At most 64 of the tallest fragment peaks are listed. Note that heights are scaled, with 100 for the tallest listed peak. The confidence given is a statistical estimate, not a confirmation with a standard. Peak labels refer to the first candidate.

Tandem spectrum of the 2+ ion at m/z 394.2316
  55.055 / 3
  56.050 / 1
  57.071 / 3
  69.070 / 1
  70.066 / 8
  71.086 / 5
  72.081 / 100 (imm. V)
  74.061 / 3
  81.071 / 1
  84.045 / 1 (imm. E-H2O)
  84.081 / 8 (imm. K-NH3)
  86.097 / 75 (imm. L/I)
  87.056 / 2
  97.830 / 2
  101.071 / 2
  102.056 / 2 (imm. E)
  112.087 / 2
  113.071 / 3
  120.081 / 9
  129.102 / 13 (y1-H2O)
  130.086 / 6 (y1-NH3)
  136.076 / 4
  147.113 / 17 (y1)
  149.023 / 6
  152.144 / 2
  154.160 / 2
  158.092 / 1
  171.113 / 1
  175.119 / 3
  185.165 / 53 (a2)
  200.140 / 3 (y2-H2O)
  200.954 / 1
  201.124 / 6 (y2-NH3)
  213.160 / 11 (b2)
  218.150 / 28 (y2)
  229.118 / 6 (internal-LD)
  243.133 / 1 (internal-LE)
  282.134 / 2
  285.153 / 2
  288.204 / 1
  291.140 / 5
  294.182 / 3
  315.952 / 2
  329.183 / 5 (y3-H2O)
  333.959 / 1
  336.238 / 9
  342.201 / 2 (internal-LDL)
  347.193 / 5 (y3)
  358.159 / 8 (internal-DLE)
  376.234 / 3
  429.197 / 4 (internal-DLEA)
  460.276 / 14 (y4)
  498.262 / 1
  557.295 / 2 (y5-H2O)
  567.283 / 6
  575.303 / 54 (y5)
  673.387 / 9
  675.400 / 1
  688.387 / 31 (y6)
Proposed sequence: VLDLEAK
Match confidence: 99%
Could also be: n/a
PTMs: none
Precursor error: -0.1 ppm
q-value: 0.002
Taxon: Flavobacterium johnsoniae

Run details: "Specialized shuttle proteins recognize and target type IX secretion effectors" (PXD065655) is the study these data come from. Sample organism: Flavobacterium johnsoniae. Conditions of this sample: strain: CJ1827 (streptomycin-resistant derivative of ATCC 17061); material: cell lysate; medium: Casitone Yeast Extract (CYE); extract: anti-GFP co-immunoprecipitation after DSSO cross-linking. The protease used was trypsin. Recorded on Q Exactive Plus. Peaks come from MaxQuant's processed lists, in which most multiply charged fragments are given as 1+.